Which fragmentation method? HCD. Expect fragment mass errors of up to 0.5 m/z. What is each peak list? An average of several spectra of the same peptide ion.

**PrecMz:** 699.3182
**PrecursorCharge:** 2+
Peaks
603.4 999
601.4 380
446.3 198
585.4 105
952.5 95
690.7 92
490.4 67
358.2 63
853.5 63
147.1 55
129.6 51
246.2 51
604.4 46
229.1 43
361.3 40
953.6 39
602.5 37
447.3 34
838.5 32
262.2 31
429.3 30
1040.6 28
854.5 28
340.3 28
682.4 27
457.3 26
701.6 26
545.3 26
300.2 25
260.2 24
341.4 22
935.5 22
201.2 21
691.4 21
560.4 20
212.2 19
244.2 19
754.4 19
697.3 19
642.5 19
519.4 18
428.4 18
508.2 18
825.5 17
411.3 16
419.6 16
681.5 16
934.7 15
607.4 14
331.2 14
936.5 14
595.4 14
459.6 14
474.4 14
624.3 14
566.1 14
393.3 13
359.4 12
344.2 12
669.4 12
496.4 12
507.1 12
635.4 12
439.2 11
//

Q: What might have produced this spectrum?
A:
1) NNESDHGVVPSDK, 99%

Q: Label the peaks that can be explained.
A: y4 (446.3), y11 2+ (585.4), b9 (952.5), b3 (358.2), b8 (853.5), y1 (147.1), b2 (229.1), y4 iso1 (447.3), y8 (838.5), y2 (262.2), y4-NH3 (429.3), y10 (1040.6), b8 iso1 (854.5), y7 (701.6), y5 (545.3), a2 (201.2)

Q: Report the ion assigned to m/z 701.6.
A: Ion y7 is the peak at m/z 701.6: the last 7 residues (GVVPSDK), charge 1+.